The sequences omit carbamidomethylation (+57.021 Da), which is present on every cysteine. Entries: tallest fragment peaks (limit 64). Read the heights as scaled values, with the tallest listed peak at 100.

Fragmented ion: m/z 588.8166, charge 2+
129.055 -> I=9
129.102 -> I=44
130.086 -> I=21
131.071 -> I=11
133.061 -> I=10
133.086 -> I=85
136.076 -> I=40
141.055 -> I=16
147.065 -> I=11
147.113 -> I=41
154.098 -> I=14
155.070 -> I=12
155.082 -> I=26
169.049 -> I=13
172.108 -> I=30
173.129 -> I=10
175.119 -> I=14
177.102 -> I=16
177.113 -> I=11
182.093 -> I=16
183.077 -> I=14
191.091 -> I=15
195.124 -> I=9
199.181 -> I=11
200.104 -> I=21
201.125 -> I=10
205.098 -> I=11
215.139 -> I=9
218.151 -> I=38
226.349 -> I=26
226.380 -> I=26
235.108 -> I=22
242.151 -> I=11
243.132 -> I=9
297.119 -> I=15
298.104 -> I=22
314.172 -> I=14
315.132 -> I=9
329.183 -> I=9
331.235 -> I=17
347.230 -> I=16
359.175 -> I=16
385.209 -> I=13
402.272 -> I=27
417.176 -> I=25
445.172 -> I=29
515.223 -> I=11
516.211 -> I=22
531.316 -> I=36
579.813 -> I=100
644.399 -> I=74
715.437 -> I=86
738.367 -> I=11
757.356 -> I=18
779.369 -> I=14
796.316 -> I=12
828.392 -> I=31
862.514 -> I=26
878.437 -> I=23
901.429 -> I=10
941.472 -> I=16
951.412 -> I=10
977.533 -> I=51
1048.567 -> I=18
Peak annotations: 147.113 [y1]; 218.151 [y2]; 331.235 [y3]; 402.272 [y4]; 531.316 [y5]; 644.399 [y6]; 715.437 [y7]; 862.514 [y8]; 977.533 [y9]; 1048.567 [y10]; 200.104 [b2]; 315.132 [b3]; 129.102 [y1-H2O]; 130.086 [y1-NH3]; 201.125 [y2-NH3]; 182.093 [b2-H2O]; 183.077 [b2-NH3]; 297.119 [b3-H2O]; 298.104 [b3-NH3]; 445.172 [b4-NH3]; 515.223 [b5-H2O]; 516.211 [b5-NH3]; 757.356 [b7-H2O]; 828.392 [b8-H2O]; 941.472 [b9-H2O]; 172.108 [a2]; 579.813 [precursor-H2O^2+]; 314.172 [int(ALE)]; 385.209 [int(ALEA)]
Matches:
1) QADFALEALAK: 0.50
2) QADFAIEALAK: 0.50

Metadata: The material is from Homo sapiens. The study tests whether a molecular glue-based PROTAC (CV2a), linking a 14-3-3/ERα stabilizer to a VHL ligand, stabilizes the 14-3-3/ERα complex in cells. MCF7 cells were treated with vehicle (DMSO) or 10 µM CV2a for 6 or 24 h, and endogenous 14-3-3 was immunoprecipitated and its interactors were profiled by label-free LC-MS/MS. Experimental condition: strain: MCF7; material: cells; extract: pan-14-3-3 immunoprecipitation. The digest was prepared with trypsin. Fragmentation: HCD; instrument: Orbitrap Exploris 480.